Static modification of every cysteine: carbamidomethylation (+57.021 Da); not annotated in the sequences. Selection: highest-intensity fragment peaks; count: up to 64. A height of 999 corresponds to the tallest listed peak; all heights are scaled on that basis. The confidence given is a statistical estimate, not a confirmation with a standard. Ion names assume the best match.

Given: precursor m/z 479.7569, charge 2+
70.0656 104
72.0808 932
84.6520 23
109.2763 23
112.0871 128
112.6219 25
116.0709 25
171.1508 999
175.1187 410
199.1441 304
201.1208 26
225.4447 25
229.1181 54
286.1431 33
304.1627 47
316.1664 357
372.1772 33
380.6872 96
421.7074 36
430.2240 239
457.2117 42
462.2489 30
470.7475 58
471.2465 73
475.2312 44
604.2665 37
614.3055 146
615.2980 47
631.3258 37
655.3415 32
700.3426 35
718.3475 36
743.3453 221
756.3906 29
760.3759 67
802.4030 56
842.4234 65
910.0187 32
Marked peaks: 72.0808 (imm. V) | 112.0871 (imm. R-NH3) | 171.1508 (a2) | 175.1187 (y1) | 199.1441 (b2) | 229.1181 (VE internal) | 304.1627 (y2) | 316.1664 (y5++) | 372.1772 (y6-NH3++) | 380.6872 (y6++) | 421.7074 (y7-NH3++) | 430.2240 (y7++) | 457.2117 (EGNR internal) | 470.7475 (precursor-H2O++) | 471.2465 (precursor-NH3++) | 614.3055 (y5-NH3) | 631.3258 (y5) | 743.3453 (y6-NH3) | 760.3759 (y6)
Best match: VVEGNRER
Match confidence: very high
Other contenders: -
Molecular formula: C38H67N15O14
Matched intensity: 86%
Bond coverage: 5 of 7
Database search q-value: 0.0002

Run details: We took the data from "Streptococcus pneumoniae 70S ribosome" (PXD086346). Biological source: Streptococcus pneumoniae TIGR4. The study checks for ribosomal protein bL27 and its N-terminal processing in purified 70S ribosomes of Streptococcus pneumoniae. Ribosomes from wild-type TIGR4 are compared with those from a TIGR4 mutant lacking the Prp protease, one run each. Conditions of this sample: strain: TIGR4; material: purified 70S ribosome; extract: in-gel trypsin digest, three gel slices. Proteolysis: trypsin. The instrument in this experiment was Q Exactive HF.